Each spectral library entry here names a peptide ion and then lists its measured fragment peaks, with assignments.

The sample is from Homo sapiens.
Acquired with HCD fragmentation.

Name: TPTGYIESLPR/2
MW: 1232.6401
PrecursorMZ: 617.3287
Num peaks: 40
120.082 34
129.103 19
136.076 19 immonium Y
171.114 49 a2
175.120 11 y1
199.109 41 b2
234.146 14
235.109 91
251.151 18
255.147 14 y2-NH3
263.104 100
272.173 23 y2
273.031 13
315.041 15
322.140 11 internal TGY
333.125 14
357.177 11 b4
376.189 39
418.265 11
441.247 17
472.290 39 y4
492.248 14 a5
496.994 11
509.271 12 y9-H2O++
512.287 11
520.245 10 b5
560.347 18
566.806 45 y10++
601.334 65 y5
608.326 20 precursor-H2O++
714.418 70 y6
730.451 19
787.470 67
858.507 68
877.481 31 y7
884.491 16
934.502 84 y8
971.597 19
1005.490 20
1035.552 88 y9
Probability correct: 99%